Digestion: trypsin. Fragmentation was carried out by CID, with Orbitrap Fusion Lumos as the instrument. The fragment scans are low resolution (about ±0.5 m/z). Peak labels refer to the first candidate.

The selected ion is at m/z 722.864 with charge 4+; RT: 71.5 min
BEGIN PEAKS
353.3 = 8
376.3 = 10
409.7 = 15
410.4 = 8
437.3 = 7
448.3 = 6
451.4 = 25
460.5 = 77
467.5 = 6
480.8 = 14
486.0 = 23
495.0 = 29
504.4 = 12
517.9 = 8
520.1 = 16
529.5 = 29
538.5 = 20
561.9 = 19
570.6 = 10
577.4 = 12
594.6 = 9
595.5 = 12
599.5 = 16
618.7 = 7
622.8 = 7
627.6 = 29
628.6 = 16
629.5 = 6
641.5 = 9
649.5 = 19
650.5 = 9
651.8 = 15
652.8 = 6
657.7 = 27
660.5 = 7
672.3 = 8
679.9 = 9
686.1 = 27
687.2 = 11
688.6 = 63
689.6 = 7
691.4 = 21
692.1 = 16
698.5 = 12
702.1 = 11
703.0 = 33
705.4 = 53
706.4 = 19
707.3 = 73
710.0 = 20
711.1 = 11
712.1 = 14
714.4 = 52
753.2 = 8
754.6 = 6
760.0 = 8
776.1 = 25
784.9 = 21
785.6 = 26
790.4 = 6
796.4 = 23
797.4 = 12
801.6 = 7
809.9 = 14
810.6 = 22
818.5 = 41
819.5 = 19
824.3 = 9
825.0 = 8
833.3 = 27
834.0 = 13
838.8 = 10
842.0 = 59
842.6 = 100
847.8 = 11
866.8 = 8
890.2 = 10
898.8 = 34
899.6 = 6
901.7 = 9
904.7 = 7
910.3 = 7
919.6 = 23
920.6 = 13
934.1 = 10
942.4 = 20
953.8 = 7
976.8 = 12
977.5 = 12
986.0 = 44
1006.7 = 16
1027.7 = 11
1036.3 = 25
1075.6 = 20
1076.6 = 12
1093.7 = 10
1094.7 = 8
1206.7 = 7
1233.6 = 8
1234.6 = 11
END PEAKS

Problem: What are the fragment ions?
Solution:
- y1, 376.3
- b2, 448.3
- b6++, 460.5
- y2, 504.4
- b3, 577.4
- y3, 641.5
- b4, 705.4
- b4 13C, 706.4
- y4, 754.6
- y11++, 784.9
- b5-NH3, 801.6
- b5 or b13++, 818.5
- y12++, 842.0
- y13++, 898.8
- y5, 901.7
- b6, 919.6
- b6 13C, 920.6
- y14++, 942.4
- y15++, 986.0
- b7, 1006.7
- y16++, 1036.3
- b8-H2O, 1075.6
- b8-H2O 13C, 1076.6
- b8, 1093.7
- b8 13C, 1094.7
- b9, 1206.7

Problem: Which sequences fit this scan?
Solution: (tmt)-SMEQLTSSLNEGENTHM(ox)IHQK(tmt)
Certainty: 0.99

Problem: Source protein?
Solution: Elongation factor-like GTPase 1 (EFL1, Q7Z2Z2), residues 775 to 795.

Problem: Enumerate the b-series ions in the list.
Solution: b2, b3, b4, b6, b7, b8 and b9.

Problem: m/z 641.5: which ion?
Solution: For m/z 641.5, the assignment is y3: the last 3 residues (HQK), charge 1+.